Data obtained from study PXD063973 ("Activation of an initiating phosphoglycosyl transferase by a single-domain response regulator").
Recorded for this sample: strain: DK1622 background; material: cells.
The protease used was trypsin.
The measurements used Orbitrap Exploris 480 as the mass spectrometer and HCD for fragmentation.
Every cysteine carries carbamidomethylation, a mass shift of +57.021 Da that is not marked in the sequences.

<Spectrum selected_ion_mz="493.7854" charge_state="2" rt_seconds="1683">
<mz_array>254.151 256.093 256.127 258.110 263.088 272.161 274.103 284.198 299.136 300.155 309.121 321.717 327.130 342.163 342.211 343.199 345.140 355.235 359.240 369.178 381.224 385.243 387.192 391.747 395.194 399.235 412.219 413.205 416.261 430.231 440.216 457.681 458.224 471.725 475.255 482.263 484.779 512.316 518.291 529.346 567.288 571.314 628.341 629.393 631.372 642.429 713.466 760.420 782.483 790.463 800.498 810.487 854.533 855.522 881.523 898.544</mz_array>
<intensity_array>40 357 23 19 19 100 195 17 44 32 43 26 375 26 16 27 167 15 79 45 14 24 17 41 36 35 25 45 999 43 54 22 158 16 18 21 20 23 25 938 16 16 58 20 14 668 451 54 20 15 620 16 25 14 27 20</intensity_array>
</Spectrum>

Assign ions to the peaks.
y3 359.240
y4 416.261
y5 529.346
y6 642.429
y6²⁺ 321.717
y7 713.466
y8 800.498
b3 274.103
b4 345.140
b5 458.224
b6 571.314
y3-NH3 342.211
y4-NH3 399.235
y5-NH3 512.316
y8-H2O 782.483
y8-H2O²⁺ 391.747
b3-H2O 256.093
b4-H2O 327.130
b5-H2O 440.216
a5 430.231
precursor-H2O²⁺ 484.779
internal-SAL-H2O 254.151
internal-SAL 272.161
internal-LLG 284.198
internal-ASAL 343.199
internal-ALLG 355.235
internal-SALL 385.243

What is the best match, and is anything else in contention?
DASALLGLAR
How sure: near certain, 99%

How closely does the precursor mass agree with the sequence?
Theoretical m/z = 493.7851, thus error = +0.6 ppm.

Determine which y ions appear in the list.
y3, y4, y5, y6, y7 and y8.